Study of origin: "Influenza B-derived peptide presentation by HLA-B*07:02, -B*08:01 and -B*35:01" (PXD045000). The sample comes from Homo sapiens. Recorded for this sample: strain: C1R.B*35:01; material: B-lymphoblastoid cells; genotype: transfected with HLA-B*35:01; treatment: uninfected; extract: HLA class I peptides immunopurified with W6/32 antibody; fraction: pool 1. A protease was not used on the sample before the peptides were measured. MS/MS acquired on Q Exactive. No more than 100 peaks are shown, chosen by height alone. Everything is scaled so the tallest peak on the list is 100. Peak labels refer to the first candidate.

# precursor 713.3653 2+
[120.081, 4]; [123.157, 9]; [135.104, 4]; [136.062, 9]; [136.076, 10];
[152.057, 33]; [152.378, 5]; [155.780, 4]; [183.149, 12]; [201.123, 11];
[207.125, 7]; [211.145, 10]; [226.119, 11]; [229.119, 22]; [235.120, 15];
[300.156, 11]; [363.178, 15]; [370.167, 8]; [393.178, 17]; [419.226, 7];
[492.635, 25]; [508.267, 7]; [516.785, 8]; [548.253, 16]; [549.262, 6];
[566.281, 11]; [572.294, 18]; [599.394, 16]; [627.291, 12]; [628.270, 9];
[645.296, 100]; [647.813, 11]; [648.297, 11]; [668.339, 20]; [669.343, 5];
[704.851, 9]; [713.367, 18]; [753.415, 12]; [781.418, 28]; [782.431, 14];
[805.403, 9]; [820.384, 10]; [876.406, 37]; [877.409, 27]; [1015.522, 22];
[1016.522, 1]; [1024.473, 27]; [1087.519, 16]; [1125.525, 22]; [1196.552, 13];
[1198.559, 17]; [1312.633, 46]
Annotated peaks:
mz,ion
548.253,y4
645.296,y5
1087.519,y10
1312.633,y12
211.145,b2
668.339,b7
781.418,b8
1015.522,b10
508.267,b10(2+)
572.294,b11(2+)
393.178,y3-H2O
627.291,y5-H2O
628.270,y5-NH3
1198.559,y11-NH3
647.813,y12-H2O(2+)
648.297,y12-NH3(2+)
183.149,a2
704.851,precursor-NH3(2+)
207.125,internal PH-CO
226.119,internal PQ
235.120,internal PH
363.178,internal PHQ
136.076,Y immonium
669.343,b7+i
1016.522,b10+i
First choice: LPQGSQGIPHQTY [confident]
Theoretical neutral mass: 1424.7048 Da; Bonds covered: 8 of 12; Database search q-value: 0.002; Species: Homo sapiens